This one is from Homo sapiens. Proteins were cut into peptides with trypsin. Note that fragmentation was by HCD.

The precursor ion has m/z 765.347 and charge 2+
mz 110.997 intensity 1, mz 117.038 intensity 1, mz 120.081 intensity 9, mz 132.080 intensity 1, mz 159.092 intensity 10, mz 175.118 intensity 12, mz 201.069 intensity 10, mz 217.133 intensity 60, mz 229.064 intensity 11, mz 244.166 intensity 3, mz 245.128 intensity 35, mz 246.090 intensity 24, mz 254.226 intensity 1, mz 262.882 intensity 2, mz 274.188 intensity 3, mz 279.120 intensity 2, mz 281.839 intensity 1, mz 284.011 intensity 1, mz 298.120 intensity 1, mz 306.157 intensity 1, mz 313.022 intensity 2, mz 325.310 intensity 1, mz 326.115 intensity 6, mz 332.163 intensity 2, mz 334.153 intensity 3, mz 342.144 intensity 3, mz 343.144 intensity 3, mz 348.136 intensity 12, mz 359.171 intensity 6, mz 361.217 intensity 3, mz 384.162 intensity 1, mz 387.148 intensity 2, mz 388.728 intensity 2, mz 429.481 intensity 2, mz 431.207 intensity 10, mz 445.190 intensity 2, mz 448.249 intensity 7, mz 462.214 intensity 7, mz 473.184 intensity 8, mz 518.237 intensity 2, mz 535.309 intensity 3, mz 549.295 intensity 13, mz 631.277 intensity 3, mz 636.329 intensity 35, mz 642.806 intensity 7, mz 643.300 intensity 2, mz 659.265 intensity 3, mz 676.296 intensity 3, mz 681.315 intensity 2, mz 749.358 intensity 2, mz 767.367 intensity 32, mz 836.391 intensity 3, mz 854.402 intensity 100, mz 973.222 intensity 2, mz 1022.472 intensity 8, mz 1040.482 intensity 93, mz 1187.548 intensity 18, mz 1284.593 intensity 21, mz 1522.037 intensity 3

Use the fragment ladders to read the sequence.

With m/z 765.347 and charge 2+, the precursor has a neutral mass of 1528.679 Da.

y-ion ladder, read starting at the C-terminus, from H2O plus a proton (19.018):
y1 175.118: +156.100 = R
y2 274.188: +99.070 = V
y3 361.217: +87.029 = S
y4 448.249: +87.032 = S
y5 549.295: +101.046 = T
y6 636.329: +87.034 = S
y7 767.367: +131.038 = M
y8 854.402: +87.035 = S
y9 1040.482: +186.080 = W
y10 1187.548: +147.066 = F
y11 1284.593: +97.045 = P
Delta mass, final y ion to intact peptide (MH+): 245.09 = a gap (could be M + N, in either order)

In the b series, reading runs from the N-terminus and begins at a proton (1.007):
b2 246.090: +245.083 = a gap (could be M + N, in either order)
b3 343.144: +97.054 = P
b5 676.296: +333.152 = a gap (could be F + W, in either order)

Sequence with mass gaps: [245.083 Da]PFWSMSTSSVR.

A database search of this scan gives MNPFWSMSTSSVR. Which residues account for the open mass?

245.083: MN, 245.083 by calculation
Total: 1528.680 Da calculated, 1528.679 Da from the precursor.

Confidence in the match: almost certain
Annotated peaks:
175.118	y1
274.188	y2
361.217	y3
448.249	y4
549.295	y5
636.329	y6
767.367	y7
854.402	y8
1040.482	y9
1187.548	y10
1284.593	y11
642.806	y11^2
246.090	b2
343.144	b3
676.296	b5
749.358	y7-H2O
836.391	y8-H2O
1022.472	y9-H2O
229.064	b2-NH3
326.115	b3-NH3
473.184	b4-NH3
659.265	b5-NH3
217.133	internal PF-CO
245.128	internal PF
306.157	internal FW-CO
334.153	internal FW
359.171	internal NPF
431.207	internal PFW
518.237	internal PFWS
120.081	Imm-F
159.092	Imm-W